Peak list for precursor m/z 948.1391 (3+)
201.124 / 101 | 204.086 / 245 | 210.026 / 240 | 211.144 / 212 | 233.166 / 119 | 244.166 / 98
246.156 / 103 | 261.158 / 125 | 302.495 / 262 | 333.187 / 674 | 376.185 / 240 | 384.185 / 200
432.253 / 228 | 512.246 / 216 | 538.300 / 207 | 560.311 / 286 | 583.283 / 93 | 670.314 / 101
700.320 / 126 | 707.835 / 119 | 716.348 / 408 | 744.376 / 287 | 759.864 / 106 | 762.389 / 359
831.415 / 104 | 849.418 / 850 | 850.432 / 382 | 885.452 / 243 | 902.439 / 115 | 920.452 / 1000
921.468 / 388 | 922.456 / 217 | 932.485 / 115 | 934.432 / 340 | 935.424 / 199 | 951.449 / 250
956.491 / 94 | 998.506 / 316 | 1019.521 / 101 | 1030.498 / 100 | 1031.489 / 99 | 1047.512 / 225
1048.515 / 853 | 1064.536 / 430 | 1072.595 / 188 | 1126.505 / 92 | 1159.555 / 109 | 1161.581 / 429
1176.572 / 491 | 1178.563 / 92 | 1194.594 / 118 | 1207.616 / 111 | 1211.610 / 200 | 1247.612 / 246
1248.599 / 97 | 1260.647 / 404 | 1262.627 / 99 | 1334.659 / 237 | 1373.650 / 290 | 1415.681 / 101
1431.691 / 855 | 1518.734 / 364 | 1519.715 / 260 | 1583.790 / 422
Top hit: IDFLNNYALFLSPSAQQASW(ox)QVSAR
Estimated confidence: 0.90
Formula: C129H192N34O39; Matched intensity: 64%; Bond coverage: 17 of 24; Source protein: Apolipoprotein B-100 (APOB, P04114); Protein's organism: Homo sapiens; Measured neutral mass: 2841.395 Da
Fragment matches:
a2+: 201.12
FL-CO internal: 233.17
y2+: 246.16
FL internal: 261.16
y3+: 333.19
b3+: 376.19
PSAQ internal: 384.19
y4+: 432.25
PSAQQ internal: 512.25
y5+: 560.31
PSAQQA internal: 583.28
b6-NH3+: 700.32
y13-NH3++: 707.84
y13++: 716.35
y6-H2O+: 744.38
y14++: 759.86
y6+: 762.39
y7-H2O+: 831.42
y7+: 849.42
y8-H2O+: 902.44
y8+: 920.45
b8-NH3+: 934.43
b8+: 951.45
y9-H2O+: 1030.50
y9-NH3+: 1031.49
b9-NH3+: 1047.51
y9+: 1048.52
b9+: 1064.54
y10-NH3+: 1159.56
y10+: 1176.57
b10-NH3+: 1194.59
b10+: 1211.61
y11+: 1247.61
y12+: 1334.66
y13+: 1431.69
y14+: 1518.73

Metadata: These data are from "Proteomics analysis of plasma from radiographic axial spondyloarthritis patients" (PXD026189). Taxon: Homo sapiens. Protein digestion was performed with trypsin. The experiment used Q Exactive HF as its mass spectrometer.